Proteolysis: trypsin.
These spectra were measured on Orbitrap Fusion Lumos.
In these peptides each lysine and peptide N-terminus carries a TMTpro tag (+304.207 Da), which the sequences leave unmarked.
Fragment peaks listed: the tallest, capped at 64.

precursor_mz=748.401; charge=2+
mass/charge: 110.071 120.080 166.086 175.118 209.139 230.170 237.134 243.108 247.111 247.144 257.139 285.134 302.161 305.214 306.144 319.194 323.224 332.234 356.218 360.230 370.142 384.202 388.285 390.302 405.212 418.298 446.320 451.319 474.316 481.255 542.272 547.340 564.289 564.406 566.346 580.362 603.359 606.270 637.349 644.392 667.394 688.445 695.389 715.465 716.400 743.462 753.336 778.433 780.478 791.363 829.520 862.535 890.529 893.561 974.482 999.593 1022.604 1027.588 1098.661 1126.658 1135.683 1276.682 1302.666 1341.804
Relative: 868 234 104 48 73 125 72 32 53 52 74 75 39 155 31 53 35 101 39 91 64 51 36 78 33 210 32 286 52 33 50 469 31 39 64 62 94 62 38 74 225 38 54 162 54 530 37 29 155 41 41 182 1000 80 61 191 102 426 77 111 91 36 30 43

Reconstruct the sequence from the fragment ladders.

Precursor m/z 748.401, charge 2+, neutral mass 1494.787 Da.

For the y series, read from the C-terminus and start from water plus a proton (19.018):
y1 166.086: +147.068 = F
y3 370.142: +204.056 = perhaps C + T, or G + M(+15.99) (order unknown)
y5 606.270: +236.128 = perhaps H + V (order unknown)
y6 753.336: +147.066 = F
Spacing between the final y ion and MH+: 742.46 = residues not identified by this step

b series, reading in from the N-terminus, initial value a proton (1.007):
b1 418.298: +417.291 = L/I with the terminal +304.21
b2 547.340: +129.042 = E
b3 644.392: +97.052 = P
b4 743.462: +99.070 = V
b5 890.529: +147.067 = F
b6 1027.588: +137.059 = H
b7 1126.658: +99.070 = V
Final b -> MH+ less water: 351.13 = residues not identified by this step

Together the steps give LEPVFHV[204.056]F, with each open stretch written as its mass. I and L are not distinguished.

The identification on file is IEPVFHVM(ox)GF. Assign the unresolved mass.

204.056 = M(ox)G (calculated 204.057)
The peptide's calculated mass is 1494.787 Da.

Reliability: firm
Matched peaks:
b5 890.529
H immonium 110.071
b4 743.462
b2 547.340
b6 1027.588
F immonium 120.080
b1 418.298
a6 999.593
a5 862.535
a4 715.465
cleaved tag 305.214
b7 1126.658
y1 166.086
a1 390.302
a7 1098.661
int FH 285.134
b3 644.392
int FH-CO 257.139
int HV-CO 209.139
int HV 237.134
y3 370.142
y5 606.270
precursor-CH4SO++ 716.400
int VM(ox) 247.111
int VF 247.144
int VFH 384.202
y5-CH4SO 542.272
b8++ 637.349
y6 753.336
y4-CH4SO 405.212
int PVFH 481.255
y3-CH4SO 306.144